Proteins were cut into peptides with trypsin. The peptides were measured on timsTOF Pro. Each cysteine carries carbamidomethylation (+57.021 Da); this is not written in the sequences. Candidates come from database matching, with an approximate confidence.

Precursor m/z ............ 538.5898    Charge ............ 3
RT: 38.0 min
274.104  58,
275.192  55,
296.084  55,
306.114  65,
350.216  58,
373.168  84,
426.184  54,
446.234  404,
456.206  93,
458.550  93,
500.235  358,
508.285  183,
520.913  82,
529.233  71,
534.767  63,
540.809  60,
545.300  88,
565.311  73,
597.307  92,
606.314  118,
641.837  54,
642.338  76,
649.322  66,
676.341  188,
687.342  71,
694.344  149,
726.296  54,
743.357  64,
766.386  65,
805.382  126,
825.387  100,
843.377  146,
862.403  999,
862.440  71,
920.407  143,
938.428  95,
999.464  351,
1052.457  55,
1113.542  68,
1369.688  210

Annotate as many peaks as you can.
446.234: y4, 545.300: y5 +V, 676.341: y6 +M, 805.382: y7 +E, 862.403: y8 +G, 999.464: y9 +H, 500.235: y9(2+), 606.314: y11(2+) +VI, 641.837: y12(2+) +A, 1369.688: y13 +S, 938.428: b9, 597.307: y11-H2O(2+), 920.407: b9-H2O, 274.104: internal DSA, 350.216: internal VIH, 373.168: internal DSAV, 642.338: y12(2+)+i

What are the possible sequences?
EDSAVIHGEMVGDVR
How sure: firm, 99%
Other contenders: none in contention

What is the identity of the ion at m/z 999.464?
The peak at m/z 999.464 belongs to y9, i.e. the last 9 residues (HGEMVGDVR), charge 1+.

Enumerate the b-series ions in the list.
b9.